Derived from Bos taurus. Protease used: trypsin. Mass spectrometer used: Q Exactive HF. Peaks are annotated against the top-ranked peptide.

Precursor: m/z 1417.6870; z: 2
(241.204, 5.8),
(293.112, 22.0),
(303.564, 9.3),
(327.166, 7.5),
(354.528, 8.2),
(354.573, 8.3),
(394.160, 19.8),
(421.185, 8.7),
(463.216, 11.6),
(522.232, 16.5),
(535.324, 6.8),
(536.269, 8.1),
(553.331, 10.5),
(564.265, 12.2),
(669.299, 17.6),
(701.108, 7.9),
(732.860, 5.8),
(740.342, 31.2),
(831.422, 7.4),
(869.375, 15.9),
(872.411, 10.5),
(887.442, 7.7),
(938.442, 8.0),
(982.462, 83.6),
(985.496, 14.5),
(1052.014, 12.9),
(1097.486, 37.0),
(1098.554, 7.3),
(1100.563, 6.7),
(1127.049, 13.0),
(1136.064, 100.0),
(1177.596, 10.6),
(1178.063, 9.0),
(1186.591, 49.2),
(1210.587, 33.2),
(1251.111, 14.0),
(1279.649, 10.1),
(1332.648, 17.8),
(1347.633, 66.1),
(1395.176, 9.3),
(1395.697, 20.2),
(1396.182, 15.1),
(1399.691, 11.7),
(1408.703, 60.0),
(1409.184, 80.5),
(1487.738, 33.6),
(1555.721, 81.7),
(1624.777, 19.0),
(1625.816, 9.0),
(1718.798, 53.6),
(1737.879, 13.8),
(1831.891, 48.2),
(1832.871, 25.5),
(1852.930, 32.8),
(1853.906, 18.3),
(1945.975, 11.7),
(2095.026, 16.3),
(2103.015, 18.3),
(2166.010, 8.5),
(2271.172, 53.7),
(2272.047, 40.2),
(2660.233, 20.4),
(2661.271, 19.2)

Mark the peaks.
421.185  y3
522.232  y4
669.299  y5
740.342  y6
869.375  y7
982.462  y8
1097.486  y9
1210.587  y10
1347.633  y11
1555.721  y13
1718.798  y14
1831.891  y15
2103.015  y18
1052.014  y18^2
1136.064  y20^2
1186.591  y21^2
1251.111  y22^2
1332.648  y23^2
463.216  b4
564.265  b5
1279.649  b12
1487.738  b14
1737.879  b16
1852.930  b17
2095.026  b19
2660.233  b24
1127.049  y20-18^2
1177.596  y21-18^2
1178.063  y21-17^2
872.411  b9-18
985.496  b10-18
536.269  a5
1408.703  parent-18^2
1409.184  parent-17^2
293.112  internal-YE
327.166  internal-TPAG
394.160  internal-YET
553.331  internal-PAGTIL

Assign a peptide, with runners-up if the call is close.
GIYETPAGTILYHAHLDIEAFTMDR, 0.90

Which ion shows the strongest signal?
m/z 1136.064 is due to y20^2, that is, the last 20 residues (PAGTILYHAHLDIEAFTMDR), charge 2+.

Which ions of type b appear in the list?
b4, b5, b12, b14, b16, b17, b19 and b24.